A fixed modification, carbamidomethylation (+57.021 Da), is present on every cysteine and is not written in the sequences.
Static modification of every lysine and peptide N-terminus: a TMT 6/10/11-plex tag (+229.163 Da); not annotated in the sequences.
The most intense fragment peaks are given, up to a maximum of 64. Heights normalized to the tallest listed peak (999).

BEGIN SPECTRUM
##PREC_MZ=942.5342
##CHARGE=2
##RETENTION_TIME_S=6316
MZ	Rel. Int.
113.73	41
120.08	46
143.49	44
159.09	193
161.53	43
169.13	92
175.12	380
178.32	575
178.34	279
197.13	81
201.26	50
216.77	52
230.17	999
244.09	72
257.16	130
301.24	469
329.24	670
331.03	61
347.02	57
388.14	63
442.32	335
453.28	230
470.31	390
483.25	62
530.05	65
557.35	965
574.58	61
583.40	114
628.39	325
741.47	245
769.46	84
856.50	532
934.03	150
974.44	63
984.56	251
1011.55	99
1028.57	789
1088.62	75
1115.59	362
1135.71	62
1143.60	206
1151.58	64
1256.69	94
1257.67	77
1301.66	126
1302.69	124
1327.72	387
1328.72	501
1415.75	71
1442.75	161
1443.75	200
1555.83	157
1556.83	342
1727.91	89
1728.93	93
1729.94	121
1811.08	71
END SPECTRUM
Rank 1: VLDAIDQMWLPVVR, 0.99
Mods: only the fixed ones
Theoretical neutral mass: 1883.0542 Da
Intensity explained: 78%
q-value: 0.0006
Measured neutral mass: 1883.054 Da
Peptide ends: one end was not made by the enzyme
Marked peaks: 230.17 is cleaved tag, 557.35 is b3, 1028.57 is y8, 329.24 is b1, 856.50 is b6, 1328.72 is y11 isotope, 301.24 is a1, 470.31 is y4, 1327.72 is y11, 175.12 is y1, 1115.59 is b8, 442.32 is b2, 628.39 is b4, 984.56 is b7, 741.47 is b5, 453.28 is y4-NH3, 1143.60 is y9, 1443.75 is y12 isotope, 159.09 is immonium W, 1442.75 is y12, 1555.83 is y13, 934.03 is precursor-NH3 2+, 257.16 is y2-NH3, 1301.66 is b9, 583.40 is y5, 1011.55 is y8-NH3, 1256.69 is y10, 169.13 is internal-PV-CO, 769.46 is y6, 197.13 is internal-PV, 244.09 is internal-DQ

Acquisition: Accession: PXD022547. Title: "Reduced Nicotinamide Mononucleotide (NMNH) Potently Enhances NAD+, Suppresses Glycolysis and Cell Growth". The sample is from Homo sapiens. Sample conditions: material: cultured cells. Peptides were produced with trypsin as the protease. Measured on Orbitrap Fusion Lumos (HCD).